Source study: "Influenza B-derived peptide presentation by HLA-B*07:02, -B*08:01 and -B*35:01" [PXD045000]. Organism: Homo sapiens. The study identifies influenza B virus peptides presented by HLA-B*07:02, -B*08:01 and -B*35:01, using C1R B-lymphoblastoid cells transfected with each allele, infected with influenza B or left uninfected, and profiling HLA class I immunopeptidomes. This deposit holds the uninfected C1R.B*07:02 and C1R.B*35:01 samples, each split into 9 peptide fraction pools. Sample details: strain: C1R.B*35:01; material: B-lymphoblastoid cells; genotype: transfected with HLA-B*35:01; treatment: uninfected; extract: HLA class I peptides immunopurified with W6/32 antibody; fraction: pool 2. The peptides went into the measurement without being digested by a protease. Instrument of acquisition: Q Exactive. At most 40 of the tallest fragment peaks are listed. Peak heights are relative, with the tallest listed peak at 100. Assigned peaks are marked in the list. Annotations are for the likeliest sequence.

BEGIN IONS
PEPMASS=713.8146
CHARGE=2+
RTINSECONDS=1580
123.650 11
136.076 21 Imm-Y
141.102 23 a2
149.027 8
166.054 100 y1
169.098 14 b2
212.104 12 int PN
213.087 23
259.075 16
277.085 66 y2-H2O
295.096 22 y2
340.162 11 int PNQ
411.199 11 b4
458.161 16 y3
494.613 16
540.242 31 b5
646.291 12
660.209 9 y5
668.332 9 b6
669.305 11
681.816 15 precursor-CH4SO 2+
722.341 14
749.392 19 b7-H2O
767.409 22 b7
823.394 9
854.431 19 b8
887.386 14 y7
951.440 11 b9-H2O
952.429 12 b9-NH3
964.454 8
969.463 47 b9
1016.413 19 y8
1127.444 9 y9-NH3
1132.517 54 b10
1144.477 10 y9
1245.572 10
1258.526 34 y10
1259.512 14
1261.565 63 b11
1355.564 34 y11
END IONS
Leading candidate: APNQEKVSDYEM(ox) [very strong]
Modifications: oxidation on M12; Molecular formula: C59H91N15O24S; Monoisotopic mass: 1425.6082 Da; Precursor mass error: +4.5 ppm; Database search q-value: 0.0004; Residues whose order the peaks leave open: none